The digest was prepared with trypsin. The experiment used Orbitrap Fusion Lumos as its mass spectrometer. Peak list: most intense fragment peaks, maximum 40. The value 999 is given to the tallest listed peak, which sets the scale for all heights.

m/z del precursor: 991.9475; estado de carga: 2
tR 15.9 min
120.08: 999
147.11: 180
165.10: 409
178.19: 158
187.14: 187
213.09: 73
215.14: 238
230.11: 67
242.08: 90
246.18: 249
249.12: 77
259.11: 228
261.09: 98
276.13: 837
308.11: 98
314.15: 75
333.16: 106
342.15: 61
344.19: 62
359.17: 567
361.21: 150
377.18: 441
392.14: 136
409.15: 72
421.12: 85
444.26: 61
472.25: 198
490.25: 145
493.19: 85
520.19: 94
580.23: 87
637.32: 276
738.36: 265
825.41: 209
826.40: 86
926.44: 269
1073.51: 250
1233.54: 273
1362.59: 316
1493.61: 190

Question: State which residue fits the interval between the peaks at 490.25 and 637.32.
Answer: The gap is 147.07, which matches phenylalanine (F), residue mass 147.07.

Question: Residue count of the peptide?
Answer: It contains 16 residues.

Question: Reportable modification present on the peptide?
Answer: Yes, specifically carbamidomethylation on C7.

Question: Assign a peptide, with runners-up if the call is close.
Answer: FQTLMEC(cam)FTSTFEDVK
Confidence in the match: 99%
Alternatives: none in contention

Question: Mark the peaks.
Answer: {"147.11": "y1", "246.18": "y2", "361.21": "y3", "490.25": "y4", "637.32": "y5", "738.36": "y6", "926.44": "y8", "1073.51": "y9", "1233.54": "y10", "1362.59": "y11", "276.13": "b2", "377.18": "b3", "259.11": "b2-NH3", "359.17": "b3-H2O", "472.25": "b4-H2O", "187.14": "internal TL-CO", "215.14": "internal TL", "230.11": "internal QT", "249.12": "internal FT", "261.09": "internal ME", "308.11": "internal C(cam)F", "392.14": "internal FED", "409.15": "internal C(cam)FT", "421.12": "internal MEC(cam)", "493.19": "internal TFED", "120.08": "Imm-F"}

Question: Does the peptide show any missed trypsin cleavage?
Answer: Zero missed sites.

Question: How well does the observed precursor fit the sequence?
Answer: That is an error of +0.1 ppm, since the calculated m/z is 991.9474.

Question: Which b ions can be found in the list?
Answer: b2 and b3.